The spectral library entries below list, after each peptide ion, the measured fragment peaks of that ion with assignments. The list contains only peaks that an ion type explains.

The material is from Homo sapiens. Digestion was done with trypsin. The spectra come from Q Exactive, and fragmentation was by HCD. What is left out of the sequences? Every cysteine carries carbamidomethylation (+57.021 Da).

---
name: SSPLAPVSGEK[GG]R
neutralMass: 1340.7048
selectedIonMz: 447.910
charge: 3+
mz: [102.056, 147.077, 175.072, 175.119, 273.654, 282.182, 345.681, 379.235, 417.258, 443.742, 478.304, 546.302, 603.322, 690.355, 789.423, 886.477, 957.516]
intensity: [56, 85, 58, 33, 17, 84, 18, 43, 38, 38, 22, 20, 43, 100, 18, 63, 27]
ann: ["E immonium", "a2", "b2", "y1", "y3(2+)", "internal PLA", "y5(2+)", "internal PLAP", "y2", "y7(2+)", "internal PLAPV", "y3", "y4", "y5", "y6", "y7", "y8"]
Probability correct: 0.99

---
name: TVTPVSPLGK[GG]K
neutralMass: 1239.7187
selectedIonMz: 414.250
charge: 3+
mz: [129.103, 147.113, 173.129, 183.113, 201.124, 328.708, 371.241, 389.251, 446.274, 656.411, 743.442]
intensity: [15, 9, 57, 100, 19, 8, 9, 51, 14, 13, 9]
ann: ["y1-H2O", "y1", "a2", "b2-H2O", "b2", "y5(2+)", "y2-H2O", "y2", "y3", "y5", "y6"]
Probability correct: 0.98

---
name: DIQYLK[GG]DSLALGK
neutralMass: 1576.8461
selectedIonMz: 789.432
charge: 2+
mz: [101.072, 129.103, 130.087, 136.076, 147.113, 186.124, 201.124, 204.135, 229.119, 242.151, 264.135, 292.130, 317.219, 357.178, 388.256, 473.273, 520.242, 529.816, 588.373, 666.372, 703.401, 945.540, 1058.624, 1221.688]
intensity: [43, 21, 10, 18, 15, 10, 100, 60, 40, 6, 8, 7, 26, 57, 21, 5, 17, 6, 17, 14, 24, 21, 17, 16]
ann: ["Q immonium", "y1-H2O", "y1-NH3", "Y immonium", "y1", "y2-H2O", "a2", "y2", "b2", "internal IQ", "internal QY-CO", "internal QY", "y3", "b3", "y4", "y8(2+)", "b4", "y9(2+)", "y6", "y11-H2O(2+)", "y7", "y8", "y9", "y10"]
Probability correct: 0.99

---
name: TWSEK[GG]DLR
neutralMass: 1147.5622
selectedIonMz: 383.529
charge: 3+
mz: [159.092, 175.119, 260.140, 288.135, 288.204, 403.232]
intensity: [18, 53, 47, 17, 100, 22]
ann: ["W immonium", "y1", "a2", "b2", "y2", "y3"]
Probability correct: 0.99